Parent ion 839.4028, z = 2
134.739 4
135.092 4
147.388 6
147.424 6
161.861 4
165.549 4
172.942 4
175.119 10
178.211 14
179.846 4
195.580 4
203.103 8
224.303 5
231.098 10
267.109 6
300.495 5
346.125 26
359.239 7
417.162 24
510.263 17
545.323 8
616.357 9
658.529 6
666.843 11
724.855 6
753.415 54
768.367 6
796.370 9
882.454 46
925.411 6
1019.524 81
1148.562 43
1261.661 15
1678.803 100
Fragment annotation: {"175.119": "y_1 +R", "359.239": "y_3 +LA", "545.323": "y_4 +W", "616.357": "y_5 +A", "753.415": "y_6 +H", "882.454": "y_7 +E", "1019.524": "y_8 +H", "510.263": "y_8^2+", "1148.562": "y_9 +E", "666.843": "y_11^2+ +AL", "231.098": "b_2 +TE", "346.125": "b_3 +D", "417.162": "b_4 +A", "203.103": "a_2", "267.109": "int(EH)"}
Possible sequences:
#1 TEDALEHEHAWLAR - 99%
Molecular formula: C73H108N22O24
Monoisotopic mass: 1676.7907 Da
Error: +0.2 ppm
From protein: Splicing factor 3A subunit 1 (LOC113493418, A0A7E5VFX0)
Position in protein: 646-659
Neutral mass: 1676.791 Da
Residues whose order the peaks leave open: T1-E2, L12-A13

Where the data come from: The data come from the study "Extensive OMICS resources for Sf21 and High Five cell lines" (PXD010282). Species listed for the study: Spodoptera frugiperda and Trichoplusia ni. Conditions of this sample: strain: High Five; material: cells; extract: tryptic peptides, high pH reversed-phase prefractionated; method: MaxQuant Andromeda peak list, HCD FTMS. Proteins were subjected to digestion with trypsin. Peaks come from MaxQuant's processed lists, in which most multiply charged fragments are given as 1+.